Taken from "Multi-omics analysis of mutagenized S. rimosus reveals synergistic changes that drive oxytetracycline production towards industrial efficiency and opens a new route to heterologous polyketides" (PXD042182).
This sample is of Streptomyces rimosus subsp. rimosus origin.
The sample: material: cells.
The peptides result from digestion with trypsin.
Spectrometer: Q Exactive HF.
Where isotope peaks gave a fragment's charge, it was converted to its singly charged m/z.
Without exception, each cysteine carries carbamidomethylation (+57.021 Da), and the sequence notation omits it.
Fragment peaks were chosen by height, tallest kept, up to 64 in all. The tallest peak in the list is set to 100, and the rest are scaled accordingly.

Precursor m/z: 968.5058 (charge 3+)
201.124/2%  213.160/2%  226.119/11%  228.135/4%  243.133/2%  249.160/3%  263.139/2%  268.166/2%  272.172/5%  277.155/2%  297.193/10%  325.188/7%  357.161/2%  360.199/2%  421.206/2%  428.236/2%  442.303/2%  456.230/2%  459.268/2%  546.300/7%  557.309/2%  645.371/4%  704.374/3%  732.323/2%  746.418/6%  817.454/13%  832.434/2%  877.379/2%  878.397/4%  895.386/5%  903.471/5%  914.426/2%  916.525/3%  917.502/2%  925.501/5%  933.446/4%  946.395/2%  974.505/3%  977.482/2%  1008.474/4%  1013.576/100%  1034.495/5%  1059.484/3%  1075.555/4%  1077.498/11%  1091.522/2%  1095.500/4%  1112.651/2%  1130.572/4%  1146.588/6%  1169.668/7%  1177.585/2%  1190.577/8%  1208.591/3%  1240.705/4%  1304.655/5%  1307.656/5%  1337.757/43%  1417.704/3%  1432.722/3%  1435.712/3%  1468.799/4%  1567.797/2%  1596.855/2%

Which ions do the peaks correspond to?
mz,ion
1013.576,y11
1337.757,y15
817.454,y9
226.119,PAG internal
1077.498,b10-H2O
1190.577,b11-H2O
546.300,y6
325.188,PAGV internal
1169.668,y13
746.418,y8
1307.656,b12
895.386,b8
645.371,y7
1095.500,b10
228.135,VQ internal
1468.799,y16
1008.474,b9
1240.705,y14
916.525,y10
1417.704,b13-H2O
1435.712,b13
249.160,a2
1208.591,b11
357.161,QMP internal
268.166,PVA internal
213.160,IV internal
877.379,b8-H2O
456.230,VQMP internal
1596.855,y17
201.124,SL internal
459.268,y5
360.199,y4
277.155,b2
1112.651,y12

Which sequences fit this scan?
YLDGMDSLLSIVQMPAGVPVATVSVGGAR
Match probability: 99%
Not ruled out: nothing close

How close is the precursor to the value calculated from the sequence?
m/z (calc) = 968.5050; error = +0.8 ppm.